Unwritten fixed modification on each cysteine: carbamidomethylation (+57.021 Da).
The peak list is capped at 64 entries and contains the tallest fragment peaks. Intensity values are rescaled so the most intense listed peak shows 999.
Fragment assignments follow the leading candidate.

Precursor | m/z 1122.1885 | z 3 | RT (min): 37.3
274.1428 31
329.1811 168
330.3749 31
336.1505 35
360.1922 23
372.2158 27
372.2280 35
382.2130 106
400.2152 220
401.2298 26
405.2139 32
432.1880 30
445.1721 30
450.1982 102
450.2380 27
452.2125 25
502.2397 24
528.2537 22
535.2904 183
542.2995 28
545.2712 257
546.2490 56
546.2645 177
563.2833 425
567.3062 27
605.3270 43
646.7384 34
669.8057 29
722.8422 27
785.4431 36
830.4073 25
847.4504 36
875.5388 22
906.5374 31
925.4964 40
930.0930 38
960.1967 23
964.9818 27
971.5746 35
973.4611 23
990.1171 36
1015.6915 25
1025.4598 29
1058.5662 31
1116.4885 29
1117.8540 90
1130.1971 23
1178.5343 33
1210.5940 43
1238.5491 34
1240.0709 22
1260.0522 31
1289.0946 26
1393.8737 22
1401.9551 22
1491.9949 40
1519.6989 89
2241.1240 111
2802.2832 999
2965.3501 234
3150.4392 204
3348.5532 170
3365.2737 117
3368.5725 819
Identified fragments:
ion	m/z
y5	605.3270
y23²⁺	1238.5491
y24²⁺	1289.0946
y26	2802.2832
y27	2965.3501
y29	3150.4392
b3	329.1811
b4	400.2152
b5	563.2833
y7-NH3	830.4073
b4-H2O	382.2130
b5-H2O	545.2712
b5-NH3	546.2490
b9-NH3	973.4611
a4	372.2280
a5	535.2904
Proposed sequence: TLNAYPQTTIDVVGHADSSGPDDYNQTLSER
Estimated confidence: tentative
Alternatives: none
Observed mass: 3363.544 Da

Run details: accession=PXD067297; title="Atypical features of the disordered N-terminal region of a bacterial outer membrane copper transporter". The biological source of the sample is Caulobacter vibrioides NA1000. The sample: strain: NA1000; medium: PYE. The proteins had been digested by trypsin. Acquisition was done on timsTOF Pro.